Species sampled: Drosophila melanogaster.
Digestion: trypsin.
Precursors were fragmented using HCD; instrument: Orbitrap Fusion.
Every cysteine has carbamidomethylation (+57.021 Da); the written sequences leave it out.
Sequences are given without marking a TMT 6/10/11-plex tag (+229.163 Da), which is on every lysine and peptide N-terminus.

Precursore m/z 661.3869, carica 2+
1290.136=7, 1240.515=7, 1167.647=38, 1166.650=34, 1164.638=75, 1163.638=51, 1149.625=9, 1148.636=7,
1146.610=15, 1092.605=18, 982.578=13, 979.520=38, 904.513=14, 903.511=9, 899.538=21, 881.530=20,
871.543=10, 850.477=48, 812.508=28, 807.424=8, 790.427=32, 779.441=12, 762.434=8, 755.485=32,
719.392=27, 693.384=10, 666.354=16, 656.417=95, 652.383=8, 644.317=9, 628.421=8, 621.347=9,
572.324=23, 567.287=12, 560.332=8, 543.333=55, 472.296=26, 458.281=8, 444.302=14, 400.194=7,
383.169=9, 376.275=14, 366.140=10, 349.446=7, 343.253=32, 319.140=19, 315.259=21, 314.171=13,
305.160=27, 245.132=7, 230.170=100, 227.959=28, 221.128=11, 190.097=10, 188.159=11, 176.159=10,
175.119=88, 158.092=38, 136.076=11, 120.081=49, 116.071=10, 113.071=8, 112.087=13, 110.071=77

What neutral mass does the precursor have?
1320.759 Da, the result of (m/z minus 1.00728) times 2.

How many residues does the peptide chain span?
Its length is 10 residues.

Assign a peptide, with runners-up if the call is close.
LEALVGSTFR
Confidence: secure

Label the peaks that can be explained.
175.119 = y1, 567.287 = y5, 666.354 = y6, 779.441 = y7, 850.477 = y8, 979.520 = y9, 343.253 = b1, 472.296 = b2, 543.333 = b3, 656.417 = b4, 755.485 = b5, 812.508 = b6, 899.538 = b7, 158.092 = y1-NH3, 305.160 = y2-NH3, 881.530 = b7-H2O, 982.578 = b8-H2O, 315.259 = a1, 444.302 = a2, 628.421 = a4, 871.543 = a7, 652.383 = p-H2O++, 314.171 = EAL internal, 112.087 = immonium R-NH3, 120.081 = immonium F, 230.170 = whole tag

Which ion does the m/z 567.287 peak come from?
The signal at m/z 567.287 is annotated y5: the last 5 residues (GSTFR), charge 1+.

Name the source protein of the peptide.
Glucosidase II subunit alpha (GCS2alpha, Q7KMM4), residues 79 to 88.

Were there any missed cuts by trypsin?
No missed sites.

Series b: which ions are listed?
b1, b2, b3, b4, b5, b6 and b7.